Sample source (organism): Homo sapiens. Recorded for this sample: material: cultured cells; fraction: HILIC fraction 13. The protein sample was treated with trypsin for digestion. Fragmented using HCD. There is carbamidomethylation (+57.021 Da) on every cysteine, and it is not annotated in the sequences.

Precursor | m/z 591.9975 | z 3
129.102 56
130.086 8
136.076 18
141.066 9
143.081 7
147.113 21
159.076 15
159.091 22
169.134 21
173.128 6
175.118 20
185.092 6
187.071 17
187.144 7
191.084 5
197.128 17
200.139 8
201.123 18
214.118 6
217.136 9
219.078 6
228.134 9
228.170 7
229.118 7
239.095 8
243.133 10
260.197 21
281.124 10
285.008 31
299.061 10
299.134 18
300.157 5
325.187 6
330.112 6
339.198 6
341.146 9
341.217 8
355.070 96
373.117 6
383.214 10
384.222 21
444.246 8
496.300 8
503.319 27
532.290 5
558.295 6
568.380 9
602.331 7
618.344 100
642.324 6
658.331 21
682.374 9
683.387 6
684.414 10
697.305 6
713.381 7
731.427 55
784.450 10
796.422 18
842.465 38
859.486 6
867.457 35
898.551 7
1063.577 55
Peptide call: VKNLIESMQIN(deam)GSVLK (prob. 0.99)
Molecular formula: C77H136N20O25S
Monoisotopic mass: 1772.9706 Da
Explained intensity: 37%
Organism: Homo sapiens
Ions assigned: {"129.102": "y1-H2O+", "130.086": "y1-NH3+", "147.113": "y1+", "228.170": "b2+", "260.197": "y2+", "325.187": "b3-NH3+", "341.217": "internal-NLI", "384.222": "b7-NH3++", "503.319": "y5+", "568.380": "b5+", "618.344": "y6+", "731.427": "y7+", "784.450": "b7+", "842.465": "y8-NH3+", "859.486": "y8+"}